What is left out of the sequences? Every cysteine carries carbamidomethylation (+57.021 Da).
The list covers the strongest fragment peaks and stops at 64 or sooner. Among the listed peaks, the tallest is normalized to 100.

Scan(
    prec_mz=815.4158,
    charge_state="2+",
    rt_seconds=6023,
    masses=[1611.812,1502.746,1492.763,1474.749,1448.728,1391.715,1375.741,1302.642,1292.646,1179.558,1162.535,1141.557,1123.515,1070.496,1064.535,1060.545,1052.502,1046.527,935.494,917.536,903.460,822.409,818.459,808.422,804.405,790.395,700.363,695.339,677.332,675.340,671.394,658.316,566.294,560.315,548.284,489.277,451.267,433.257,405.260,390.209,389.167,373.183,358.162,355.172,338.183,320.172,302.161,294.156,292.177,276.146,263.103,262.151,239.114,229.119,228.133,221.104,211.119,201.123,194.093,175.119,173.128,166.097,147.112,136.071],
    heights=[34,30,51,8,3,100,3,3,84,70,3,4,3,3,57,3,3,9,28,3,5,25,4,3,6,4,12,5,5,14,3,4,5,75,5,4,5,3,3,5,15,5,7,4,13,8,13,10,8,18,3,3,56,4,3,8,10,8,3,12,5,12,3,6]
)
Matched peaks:
173.128: internal TV-CO
175.119: y1
201.123: internal TV
211.119: a2
221.104: b2-H2O
228.133: internal VQ
229.119: internal ID
239.114: b2
262.151: y2
263.103: internal FD
320.172: b3-H2O
338.183: b3
358.162: internal IDE
373.183: y3-NH3
390.209: y3
433.257: b4-H2O
451.267: b4
489.277: y4
548.284: b5-H2O
560.315: y5
566.294: b5
658.316: y6-NH3
675.340: y6
695.339: b6
804.405: y7-H2O
808.422: b7
822.409: y7
935.494: y8
1046.527: y9-H2O
1052.502: b9-H2O
1064.535: y9
1141.557: b10
1162.535: y10-NH3
1179.558: y10
1292.646: y11
1391.715: y12
1474.749: y13-H2O
1492.763: y13
Possible sequences:
  HTVIDELFDAVQSR - 99%
Modified residues: none
Chemical formula: C71H112N20O24
Calculated mass: 1628.8158 Da
Precursor error: +0.7 ppm
Bond coverage: 13 of 13
Precursor neutral mass: 1628.817 Da
Stretches of unproven order: none

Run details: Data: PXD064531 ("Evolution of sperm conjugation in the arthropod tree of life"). Conditions of this sample: organism: Cuerna striata; material: spermatostyles (pooled from several males); extract: SDS-PAGE gel slice, in-gel tryptic digest; fraction: gel slice 4. The protease here was trypsin. Analysis was carried out on Orbitrap Fusion Lumos.